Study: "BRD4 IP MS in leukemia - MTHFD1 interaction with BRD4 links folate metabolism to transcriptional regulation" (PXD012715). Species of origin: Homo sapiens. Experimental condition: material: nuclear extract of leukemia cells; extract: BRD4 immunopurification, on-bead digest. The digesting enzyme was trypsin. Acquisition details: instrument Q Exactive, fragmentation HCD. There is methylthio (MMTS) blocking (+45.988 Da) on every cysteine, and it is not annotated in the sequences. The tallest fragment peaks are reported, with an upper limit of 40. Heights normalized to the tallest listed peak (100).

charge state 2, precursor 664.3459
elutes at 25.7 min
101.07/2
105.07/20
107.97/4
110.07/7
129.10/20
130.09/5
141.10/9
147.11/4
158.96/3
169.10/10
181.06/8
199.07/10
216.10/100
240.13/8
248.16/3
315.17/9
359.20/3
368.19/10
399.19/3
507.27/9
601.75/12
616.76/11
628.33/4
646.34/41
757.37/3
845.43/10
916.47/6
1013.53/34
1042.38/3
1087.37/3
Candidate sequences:
1. SQVPAAQPTAETK	0.99
Error: -0.5 ppm
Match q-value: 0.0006
Taxon: Homo sapiens
Neutral mass: 1326.677 Da
Order taken from the database: S1-Q2, A6-Q7, P8-E11
Annotation: 101.07 imm Q, 129.10 y1-H2O, 130.09 y1-NH3, 141.10 int. PA-CO, 147.11 y1, 169.10 int. PA, 199.07 b2-NH3, 216.10 b2, 240.13 int. PAA, 248.16 y2, 315.17 b3, 368.19 int. PAAQ, 399.19 int. PTAE, 507.27 y10++, 628.33 y6-H2O, 646.34 y6, 757.37 y7-NH3, 845.43 y8, 916.47 y9, 1013.53 y10